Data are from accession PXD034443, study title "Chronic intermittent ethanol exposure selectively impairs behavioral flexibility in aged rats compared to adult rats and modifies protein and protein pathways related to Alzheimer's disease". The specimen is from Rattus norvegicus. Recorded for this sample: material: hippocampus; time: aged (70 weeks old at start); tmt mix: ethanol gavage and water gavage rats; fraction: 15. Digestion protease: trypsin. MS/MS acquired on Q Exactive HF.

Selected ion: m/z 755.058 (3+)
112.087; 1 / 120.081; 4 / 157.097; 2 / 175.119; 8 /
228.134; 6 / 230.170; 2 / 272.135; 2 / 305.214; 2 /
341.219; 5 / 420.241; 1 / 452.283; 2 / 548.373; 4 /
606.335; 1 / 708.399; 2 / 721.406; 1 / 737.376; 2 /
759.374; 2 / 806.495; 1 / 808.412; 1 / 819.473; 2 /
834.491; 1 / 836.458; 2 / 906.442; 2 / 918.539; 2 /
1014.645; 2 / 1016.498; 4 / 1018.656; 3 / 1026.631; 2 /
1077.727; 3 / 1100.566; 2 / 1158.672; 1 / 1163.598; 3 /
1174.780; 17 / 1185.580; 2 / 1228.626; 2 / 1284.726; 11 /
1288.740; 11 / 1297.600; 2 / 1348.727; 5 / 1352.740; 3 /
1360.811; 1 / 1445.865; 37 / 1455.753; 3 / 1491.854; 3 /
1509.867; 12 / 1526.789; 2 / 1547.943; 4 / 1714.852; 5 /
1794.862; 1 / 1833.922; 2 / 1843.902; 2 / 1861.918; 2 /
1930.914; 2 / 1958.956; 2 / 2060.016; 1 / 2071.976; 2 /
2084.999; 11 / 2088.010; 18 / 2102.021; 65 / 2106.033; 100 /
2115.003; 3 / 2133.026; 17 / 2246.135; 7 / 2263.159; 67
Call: [+304.2071]-FQQQLEQLNAMGFLNR with a sodium ion in place of a proton (+21.982 Da); the site is not settled - tentative, 40%
Measured neutral mass: 2262.152 Da
Matched peaks:
- 175.119: y1
- 606.335: y5
- 737.376: y6
- 808.412: y7
- 1163.598: y10
- 906.442: y15++
- 452.283: b1
- 708.399: b3
- 836.458: b4
- 1100.566: b6
- 1228.626: b7
- 1455.753: b9
- 1526.789: b10
- 1714.852: b12
- 1861.918: b13
- 272.135: y2-NH3
- 1297.600: y11-NH3
- 1794.862: y15-NH3
- 1843.902: b13-H2O
- 1833.922: a13
- 2263.159: p
- 112.087: immonium R-NH3
- 120.081: immonium F
- 305.214: cleaved tag